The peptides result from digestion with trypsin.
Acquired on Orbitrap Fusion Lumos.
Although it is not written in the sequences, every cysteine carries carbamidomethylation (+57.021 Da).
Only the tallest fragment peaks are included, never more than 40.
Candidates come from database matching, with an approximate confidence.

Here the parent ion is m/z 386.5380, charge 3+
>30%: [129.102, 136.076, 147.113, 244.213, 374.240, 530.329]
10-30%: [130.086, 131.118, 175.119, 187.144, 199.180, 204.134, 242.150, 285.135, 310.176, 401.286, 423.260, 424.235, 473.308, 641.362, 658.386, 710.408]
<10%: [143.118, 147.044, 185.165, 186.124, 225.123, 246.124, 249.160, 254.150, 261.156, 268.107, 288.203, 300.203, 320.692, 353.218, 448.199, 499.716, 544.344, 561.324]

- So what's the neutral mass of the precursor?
  The calculation (m/z − 1.00728) × 3 returns 1156.592 Da.

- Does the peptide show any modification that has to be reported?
  None.

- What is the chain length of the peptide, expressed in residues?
  Residues: 9.

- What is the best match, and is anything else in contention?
  YFHSTVLYK, probability 99%

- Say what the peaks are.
  129.102 (y1-H2O); 130.086 (y1-NH3); 136.076 (Imm-Y); 147.113 (y1); 310.176 (y2); 423.260 (y3); 424.235 (y7++); 448.199 (b3); 710.408 (y6)

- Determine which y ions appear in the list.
  y1, y2, y3, y6 and y7.

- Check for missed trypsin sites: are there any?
  It has none.

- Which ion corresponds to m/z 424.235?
  m/z 424.235 is due to y7++, that is, the last 7 residues (HSTVLYK), charge 2+.

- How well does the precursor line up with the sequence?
  Error +0.4 ppm vs. calculated m/z 386.5378.